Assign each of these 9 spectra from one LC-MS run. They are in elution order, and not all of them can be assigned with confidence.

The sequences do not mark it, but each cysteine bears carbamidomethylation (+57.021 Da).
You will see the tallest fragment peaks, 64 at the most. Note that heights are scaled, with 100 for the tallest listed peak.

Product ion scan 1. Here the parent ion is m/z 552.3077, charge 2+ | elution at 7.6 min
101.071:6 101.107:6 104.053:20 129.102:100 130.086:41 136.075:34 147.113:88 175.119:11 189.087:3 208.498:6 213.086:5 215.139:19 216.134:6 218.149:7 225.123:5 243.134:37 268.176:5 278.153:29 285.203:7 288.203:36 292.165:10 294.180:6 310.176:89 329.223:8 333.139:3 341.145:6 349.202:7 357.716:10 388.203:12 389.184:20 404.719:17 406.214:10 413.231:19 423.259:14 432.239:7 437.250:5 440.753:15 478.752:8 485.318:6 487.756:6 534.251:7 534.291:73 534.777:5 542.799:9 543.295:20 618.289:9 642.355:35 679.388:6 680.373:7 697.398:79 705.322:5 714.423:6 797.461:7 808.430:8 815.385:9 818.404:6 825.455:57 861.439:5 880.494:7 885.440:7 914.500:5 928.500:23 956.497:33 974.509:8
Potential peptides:
1. KRLSPDQMK picked at isotope +1 [99%]
Modified residues: none
Molecular formula: C46H83N15O14S
Monoisotopic mass: 1101.5965 Da
Intensity explained: 59%
Bond coverage: 7 of 8
Organism: Homo sapiens
Peak identities: 147.113 -> y1 | 278.153 -> y2 | 406.214 -> y3 | 618.289 -> y5 | 705.322 -> y6 | 818.404 -> y7 | 974.509 -> y8 | 487.756 -> y8²⁺ | 285.203 -> b2 | 485.318 -> b4 | 697.398 -> b6 | 349.202 -> b6²⁺ | 825.455 -> b7 | 413.231 -> b7²⁺ | 956.497 -> b8 | 478.752 -> b8²⁺ | 129.102 -> y1-H2O | 130.086 -> y1-NH3 | 388.203 -> y3-H2O | 389.184 -> y3-NH3 | 268.176 -> b2-NH3 | 679.388 -> b6-H2O | 680.373 -> b6-NH3 | 808.430 -> b7-NH3 | 404.719 -> b7-NH3²⁺ | 101.107 -> a1 | 797.461 -> a7 | 928.500 -> a8 | 542.799 -> p-H2O²⁺ | 543.295 -> p-NH3²⁺ | 213.086 -> int(PD) | 341.145 -> int(PDQ) | 101.071 -> Imm-Q | 104.053 -> Imm-M

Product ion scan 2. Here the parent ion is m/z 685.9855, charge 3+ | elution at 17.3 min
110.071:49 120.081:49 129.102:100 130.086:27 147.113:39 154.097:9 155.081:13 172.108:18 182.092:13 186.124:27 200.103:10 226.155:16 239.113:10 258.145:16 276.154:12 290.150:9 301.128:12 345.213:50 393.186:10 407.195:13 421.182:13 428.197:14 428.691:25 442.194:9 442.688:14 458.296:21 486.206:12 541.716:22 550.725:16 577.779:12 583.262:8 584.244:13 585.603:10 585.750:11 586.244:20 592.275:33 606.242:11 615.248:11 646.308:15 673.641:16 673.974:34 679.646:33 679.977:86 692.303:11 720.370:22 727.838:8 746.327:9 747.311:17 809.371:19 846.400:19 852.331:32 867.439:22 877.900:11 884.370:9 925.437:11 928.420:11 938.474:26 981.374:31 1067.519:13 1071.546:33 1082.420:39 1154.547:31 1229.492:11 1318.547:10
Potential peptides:
1. QATHYYHSEAFKGQMEK picked at isotope +1 [99%]
Modified residues: none
Molecular formula: C91H131N25O28S
Monoisotopic mass: 2053.9316 Da
Intensity explained: 67%
Bond coverage: 14 of 16
Organism: Homo sapiens
Peak identities: 147.113 -> y1 | 276.154 -> y2 | 407.195 -> y3 | 592.275 -> y5 | 720.370 -> y6 | 867.439 -> y7 | 938.474 -> y8 | 1067.519 -> y9 | 1154.547 -> y10 | 577.779 -> y10²⁺ | 646.308 -> y11²⁺ | 727.838 -> y12²⁺ | 809.371 -> y13²⁺ | 877.900 -> y14²⁺ | 585.603 -> y14³⁺ | 928.420 -> y15²⁺ | 200.103 -> b2 | 129.102 -> y1-H2O | 130.086 -> y1-NH3 | 258.145 -> y2-H2O | 182.092 -> b2-H2O | 421.182 -> b4-NH3 | 583.262 -> b5-H2O | 584.244 -> b5-NH3 | 746.327 -> b6-H2O | 747.311 -> b6-NH3 | 884.370 -> b7-NH3 | 442.194 -> b7-H2O²⁺ | 442.688 -> b7-NH3²⁺ | 486.206 -> b8-NH3²⁺ | 550.725 -> b9-NH3²⁺ | 585.750 -> b10-H2O²⁺ | 586.244 -> b10-NH3²⁺ | 1318.547 -> b11-NH3 | 172.108 -> a2 | 679.646 -> p-H2O³⁺ | 679.977 -> p-NH3³⁺ | 186.124 -> int(KG) | 239.113 -> int(TH) | 301.128 -> int(HY) | 110.071 -> Imm-H | 120.081 -> Imm-F

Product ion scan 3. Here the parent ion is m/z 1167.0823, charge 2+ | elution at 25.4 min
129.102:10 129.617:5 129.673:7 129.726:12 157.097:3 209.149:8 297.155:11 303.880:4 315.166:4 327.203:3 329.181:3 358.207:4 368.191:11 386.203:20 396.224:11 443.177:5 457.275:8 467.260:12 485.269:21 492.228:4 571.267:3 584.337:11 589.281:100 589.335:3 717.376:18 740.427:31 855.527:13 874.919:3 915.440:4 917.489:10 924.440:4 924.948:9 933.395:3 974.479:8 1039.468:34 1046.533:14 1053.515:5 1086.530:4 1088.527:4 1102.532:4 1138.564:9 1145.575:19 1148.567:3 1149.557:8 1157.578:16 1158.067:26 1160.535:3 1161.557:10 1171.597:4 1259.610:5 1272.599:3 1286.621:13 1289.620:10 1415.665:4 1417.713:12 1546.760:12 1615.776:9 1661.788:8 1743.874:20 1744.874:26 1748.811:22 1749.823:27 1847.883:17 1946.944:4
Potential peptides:
1. GVASAVVSDEKQDESLKPSEEK picked at isotope +1 [99%]
Modified residues: none
Molecular formula: C97H162N26O40
Monoisotopic mass: 2331.1442 Da
Intensity explained: 73%
Bond coverage: 15 of 21
Organism: Homo sapiens
Peak identities: 492.228 -> y4 | 589.281 -> y5 | 717.376 -> y6 | 917.489 -> y8 | 1046.533 -> y9 | 1161.557 -> y10 | 1289.620 -> y11 | 1417.713 -> y12 | 1546.760 -> y13 | 1661.788 -> y14 | 1748.811 -> y15 | 874.919 -> y15²⁺ | 1847.883 -> y16 | 924.440 -> y16²⁺ | 1946.944 -> y17 | 1088.527 -> y20²⁺ | 157.097 -> b2 | 315.166 -> b4 | 386.203 -> b5 | 485.269 -> b6 | 584.337 -> b7 | 915.440 -> b10 | 1171.597 -> b12 | 1286.621 -> b13 | 1415.665 -> b14 | 1615.776 -> b16 | 1743.874 -> b17 | 571.267 -> y5-H2O | 1272.599 -> y11-NH3 | 297.155 -> b4-H2O | 368.191 -> b5-H2O | 467.260 -> b6-H2O | 129.102 -> a2 | 358.207 -> a5 | 457.275 -> a6 | 1157.578 -> p-H2O²⁺ | 1158.067 -> p-NH3²⁺ | 329.181 -> int(VASA) | 443.177 -> int(PSEE) | 924.948 -> y16²⁺ 13C | 1744.874 -> b17 13C | 1749.823 -> y15 13C

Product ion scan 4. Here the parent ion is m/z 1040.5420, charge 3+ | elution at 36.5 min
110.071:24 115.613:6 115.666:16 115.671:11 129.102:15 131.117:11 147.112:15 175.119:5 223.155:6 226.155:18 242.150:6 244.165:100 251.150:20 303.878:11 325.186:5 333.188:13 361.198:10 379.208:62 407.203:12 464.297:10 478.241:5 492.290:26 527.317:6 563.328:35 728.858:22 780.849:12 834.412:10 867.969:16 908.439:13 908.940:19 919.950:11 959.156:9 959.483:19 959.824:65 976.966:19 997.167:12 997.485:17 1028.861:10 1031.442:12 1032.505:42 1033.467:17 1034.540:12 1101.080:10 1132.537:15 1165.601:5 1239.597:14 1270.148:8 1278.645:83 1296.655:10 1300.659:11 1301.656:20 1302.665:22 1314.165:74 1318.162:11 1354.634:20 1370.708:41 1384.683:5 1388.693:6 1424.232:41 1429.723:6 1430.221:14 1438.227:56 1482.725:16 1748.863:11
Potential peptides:
1. LQHLAPEELHTDRESPRPGPSMLPSVPK picked at isotope +1 [90%]
Modified residues: none
Molecular formula: C136H220N40O42S
Monoisotopic mass: 3117.6030 Da
Intensity explained: 59%
Bond coverage: 11 of 27
Organism: Homo sapiens
Peak identities: 147.112 -> y1 | 244.165 -> y2 | 527.317 -> y5 | 867.969 -> y16²⁺ | 1101.080 -> y20²⁺ | 1165.601 -> y21²⁺ | 1278.645 -> y23²⁺ | 1314.165 -> y24²⁺ | 1370.708 -> y25²⁺ | 959.824 -> y26³⁺ | 242.150 -> b2 | 379.208 -> b3 | 492.290 -> b4 | 563.328 -> b5 | 1384.683 -> b12 | 1296.655 -> b23²⁺ | 1388.693 -> b25²⁺ | 1438.227 -> b26²⁺ | 129.102 -> y1-H2O | 226.155 -> y2-H2O | 1430.221 -> y26-H2O²⁺ | 361.198 -> b3-H2O | 1429.723 -> b26-NH3²⁺ | 464.297 -> a4 | 1034.540 -> p-NH3³⁺ | 223.155 -> int(HL-CO) | 251.150 -> int(HL) | 110.071 -> Imm-H

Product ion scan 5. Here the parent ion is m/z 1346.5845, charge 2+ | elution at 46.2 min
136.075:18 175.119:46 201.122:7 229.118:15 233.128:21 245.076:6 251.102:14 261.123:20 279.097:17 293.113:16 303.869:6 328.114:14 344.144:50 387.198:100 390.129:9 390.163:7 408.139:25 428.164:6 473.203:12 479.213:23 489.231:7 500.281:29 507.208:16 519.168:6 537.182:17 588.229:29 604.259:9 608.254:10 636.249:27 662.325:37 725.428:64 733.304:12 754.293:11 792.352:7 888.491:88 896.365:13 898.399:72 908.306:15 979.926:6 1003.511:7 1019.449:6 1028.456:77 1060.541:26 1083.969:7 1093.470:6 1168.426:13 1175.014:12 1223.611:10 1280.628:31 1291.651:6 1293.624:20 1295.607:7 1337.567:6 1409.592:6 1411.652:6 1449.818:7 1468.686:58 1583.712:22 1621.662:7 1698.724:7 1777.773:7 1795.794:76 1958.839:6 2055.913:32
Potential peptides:
1. VEDYEPYPDDGMGYGDYPKLPDR picked at isotope +1 [99%]
Modified residues: none
Molecular formula: C120H167N27O42S
Monoisotopic mass: 2690.1483 Da
Intensity explained: 87%
Bond coverage: 19 of 22
Organism: Homo sapiens
Peak identities: 175.119 -> y1 | 387.198 -> y3 | 500.281 -> y4 | 725.428 -> y6 | 888.491 -> y7 | 1003.511 -> y8 | 1060.541 -> y9 | 1223.611 -> y10 | 1280.628 -> y11 | 1411.652 -> y12 | 1468.686 -> y13 | 1583.712 -> y14 | 792.352 -> y14²⁺ | 1698.724 -> y15 | 1795.794 -> y16 | 898.399 -> y16²⁺ | 1958.839 -> y17 | 979.926 -> y17²⁺ | 2055.913 -> y18 | 1028.456 -> y18²⁺ | 229.118 -> b2 | 344.144 -> b3 | 507.208 -> b4 | 636.249 -> b5 | 733.304 -> b6 | 896.365 -> b7 | 1777.773 -> y16-H2O | 1019.449 -> y18-H2O²⁺ | 1083.969 -> y19-H2O²⁺ | 201.122 -> a2 | 479.213 -> a4 | 608.254 -> a5 | 1337.567 -> p-NH3²⁺ | 233.128 -> int(PY-CO) | 245.076 -> int(ED) | 251.102 -> int(DY-CO) | 261.123 -> int(PY) | 279.097 -> int(DY) | 293.113 -> int(YE) | 328.114 -> int(PDD) | 390.129 -> int(EDY-H2O) | 390.163 -> int(YEP) | 408.139 -> int(EDY) | 473.203 -> int(PYPD) | 537.182 -> int(EDYE) | 588.229 -> int(PYPDD) | 136.075 -> Imm-Y

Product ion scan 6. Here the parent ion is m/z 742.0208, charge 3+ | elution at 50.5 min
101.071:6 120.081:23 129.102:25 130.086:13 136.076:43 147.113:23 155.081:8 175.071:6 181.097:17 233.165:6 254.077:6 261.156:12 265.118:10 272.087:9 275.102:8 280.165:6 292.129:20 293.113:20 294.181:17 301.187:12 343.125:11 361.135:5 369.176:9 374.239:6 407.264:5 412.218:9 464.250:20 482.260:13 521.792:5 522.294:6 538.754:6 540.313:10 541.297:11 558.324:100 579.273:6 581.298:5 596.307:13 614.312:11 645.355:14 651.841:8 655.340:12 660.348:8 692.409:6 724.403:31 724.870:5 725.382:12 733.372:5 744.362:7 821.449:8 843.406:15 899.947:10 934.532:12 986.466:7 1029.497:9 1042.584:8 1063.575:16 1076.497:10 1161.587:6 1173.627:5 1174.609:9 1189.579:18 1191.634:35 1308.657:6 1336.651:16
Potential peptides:
1. DSSAIVYEESLGEEIHYPGK picked at isotope +1 [90%]
Modified residues: none
Molecular formula: C98H147N23O36
Monoisotopic mass: 2222.0379 Da
Intensity explained: 21%
Bond coverage: 5 of 19
Organism: Homo sapiens
Peak identities: 147.113 -> y1 | 301.187 -> y3 | 464.250 -> y4 | 1029.497 -> y9 | 361.135 -> b4 | 129.102 -> y1-H2O | 130.086 -> y1-NH3 | 272.087 -> b3-H2O | 343.125 -> b4-H2O | 175.071 -> a2 | 136.076 -> Imm-Y

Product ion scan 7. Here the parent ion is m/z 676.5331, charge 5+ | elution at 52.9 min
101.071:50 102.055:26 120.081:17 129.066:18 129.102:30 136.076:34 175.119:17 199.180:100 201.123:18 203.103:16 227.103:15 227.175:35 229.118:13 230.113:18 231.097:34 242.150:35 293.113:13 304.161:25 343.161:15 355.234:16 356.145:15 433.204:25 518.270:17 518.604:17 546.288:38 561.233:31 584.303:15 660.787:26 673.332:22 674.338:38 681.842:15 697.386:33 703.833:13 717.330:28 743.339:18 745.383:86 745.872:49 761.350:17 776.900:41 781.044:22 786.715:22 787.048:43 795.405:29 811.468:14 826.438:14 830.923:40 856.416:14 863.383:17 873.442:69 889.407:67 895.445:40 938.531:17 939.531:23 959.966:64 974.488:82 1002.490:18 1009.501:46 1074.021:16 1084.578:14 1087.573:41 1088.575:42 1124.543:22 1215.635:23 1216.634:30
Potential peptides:
1. KMGEDM(ox)HTIGFGIYEVPEELSGQTNIHLSK picked at isotope +2 [50%]
2. KM(ox)GEDMHTIGFGIYEVPEELSGQTNIHLSK picked at isotope +2 [5%]
The site of the modification is ambiguous.
Peak identities for the first candidate: 1084.578 -> y10 | 776.900 -> y14²⁺ | 518.270 -> y14³⁺ | 826.438 -> y15²⁺ | 561.233 -> b5 | 660.787 -> b12²⁺ | 717.330 -> b13²⁺ | 863.383 -> b15²⁺ | 889.407 -> b24³⁺ | 129.102 -> y1-H2O | 101.071 -> Imm-Q | 102.055 -> Imm-E | 120.081 -> Imm-F | 136.076 -> Imm-Y | 518.604 -> y14³⁺ 13C

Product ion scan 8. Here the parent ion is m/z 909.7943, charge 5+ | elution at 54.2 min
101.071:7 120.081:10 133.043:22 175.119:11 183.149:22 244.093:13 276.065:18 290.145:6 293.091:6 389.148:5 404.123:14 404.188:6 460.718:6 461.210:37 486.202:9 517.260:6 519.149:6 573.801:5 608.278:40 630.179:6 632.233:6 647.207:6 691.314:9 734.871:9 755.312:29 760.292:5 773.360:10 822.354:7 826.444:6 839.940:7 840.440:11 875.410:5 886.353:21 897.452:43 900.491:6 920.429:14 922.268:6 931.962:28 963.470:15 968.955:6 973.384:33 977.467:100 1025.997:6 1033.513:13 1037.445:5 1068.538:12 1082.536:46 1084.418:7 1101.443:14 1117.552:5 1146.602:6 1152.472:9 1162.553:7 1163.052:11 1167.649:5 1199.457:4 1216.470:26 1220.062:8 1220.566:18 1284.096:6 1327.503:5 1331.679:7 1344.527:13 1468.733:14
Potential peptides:
1. AREGVMEFLLANHPLDCPICDQGGECDLQDQSMM(ox)FGNDR picked at isotope +3 [95%]
Modified residues: oxidation on M34
Molecular formula: C186H289N55O66S6
Monoisotopic mass: 4540.9273 Da
Intensity explained: 84%
Bond coverage: 26 of 38
Organism: Homo sapiens
Peak identities: 175.119 -> y1 | 290.145 -> y2 | 404.188 -> y3 | 461.210 -> y4 | 608.278 -> y5 | 755.312 -> y6 | 886.353 -> y7 | 973.384 -> y8 | 1101.443 -> y9 | 1216.470 -> y10 | 1344.527 -> y11 | 773.360 -> b7 | 920.429 -> b8 | 460.718 -> b8²⁺ | 1033.513 -> b9 | 517.260 -> b9²⁺ | 1146.602 -> b10 | 573.801 -> b10²⁺ | 1331.679 -> b12 | 1468.733 -> b13 | 734.871 -> b13²⁺ | 839.940 -> b15²⁺ | 897.452 -> b16²⁺ | 977.467 -> b17²⁺ | 1025.997 -> b18²⁺ | 1082.536 -> b19²⁺ | 1162.553 -> b20²⁺ | 1220.062 -> b21²⁺ | 1284.096 -> b22²⁺ | 875.410 -> b23³⁺ | 691.314 -> y6-CH4SO | 822.354 -> y7-CH4SO | 1037.445 -> y9-CH4SO | 1084.418 -> y9-NH3 | 1152.472 -> y10-CH4SO | 1327.503 -> y11-NH3 | 968.955 -> b17-NH3²⁺ | 244.093 -> int(DQ) | 276.065 -> int(DC) | 389.148 -> int(LDC) | 404.123 -> int(CDQ) | 486.202 -> int(PLDC) | 101.071 -> Imm-Q | 120.081 -> Imm-F | 133.043 -> Imm-C(cam) | 840.440 -> b15²⁺ 13C | 1163.052 -> b20²⁺ 13C | 1220.566 -> b21²⁺ 13C

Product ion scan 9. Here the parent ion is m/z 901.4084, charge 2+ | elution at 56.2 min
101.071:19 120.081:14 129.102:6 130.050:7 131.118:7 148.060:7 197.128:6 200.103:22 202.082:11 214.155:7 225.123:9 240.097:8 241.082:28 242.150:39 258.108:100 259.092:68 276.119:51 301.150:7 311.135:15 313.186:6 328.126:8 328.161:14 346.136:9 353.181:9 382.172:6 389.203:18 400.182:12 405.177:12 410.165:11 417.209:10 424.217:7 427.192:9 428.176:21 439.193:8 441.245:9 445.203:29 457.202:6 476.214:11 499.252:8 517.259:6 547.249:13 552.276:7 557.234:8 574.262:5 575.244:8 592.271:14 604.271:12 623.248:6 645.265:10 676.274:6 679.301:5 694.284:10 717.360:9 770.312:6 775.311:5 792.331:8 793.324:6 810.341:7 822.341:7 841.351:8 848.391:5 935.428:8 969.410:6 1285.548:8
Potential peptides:
1. GSSNVFSMFEQAQIQE [99%]
Modified residues: none
Molecular formula: C77H116N20O28S
Monoisotopic mass: 1800.7989 Da
Error: +1.9 ppm
Intensity explained: 70%
Bond coverage: 9 of 15
Organism: Homo sapiens
Cleavage: one end was not made by the enzyme
Peak identities: 148.060 -> y1 | 276.119 -> y2 | 389.203 -> y3 | 517.259 -> y4 | 346.136 -> b4 | 445.203 -> b5 | 592.271 -> b6 | 679.301 -> b7 | 810.341 -> b8 | 1285.548 -> b12 | 130.050 -> y1-H2O | 258.108 -> y2-H2O | 259.092 -> y2-NH3 | 499.252 -> y4-H2O | 328.126 -> b4-H2O | 427.192 -> b5-H2O | 428.176 -> b5-NH3 | 574.262 -> b6-H2O | 575.244 -> b6-NH3 | 792.331 -> b8-H2O | 793.324 -> b8-NH3 | 417.209 -> a5 | 200.103 -> int(QA) | 202.082 -> int(SN) | 214.155 -> int(QI-CO) | 242.150 -> int(QI) | 301.150 -> int(SNV) | 313.186 -> int(AQI) | 328.161 -> int(QAQ) | 405.177 -> int(FEQ) | 441.245 -> int(QAQI) | 457.202 -> int(EQAQ) | 476.214 -> int(FEQA) | 101.071 -> Imm-Q | 120.081 -> Imm-F

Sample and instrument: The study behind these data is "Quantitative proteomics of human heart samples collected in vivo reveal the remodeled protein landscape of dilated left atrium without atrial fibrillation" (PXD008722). This sample is of Homo sapiens origin. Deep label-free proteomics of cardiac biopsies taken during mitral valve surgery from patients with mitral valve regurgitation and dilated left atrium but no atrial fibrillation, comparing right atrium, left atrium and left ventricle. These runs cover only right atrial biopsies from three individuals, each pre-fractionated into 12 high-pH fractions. Sample conditions: material: right atrium biopsy; clinical group: mitral valve regurgitation; fraction: 9. The protease here was trypsin. MS2 spectra: HCD, acquired on Q Exactive.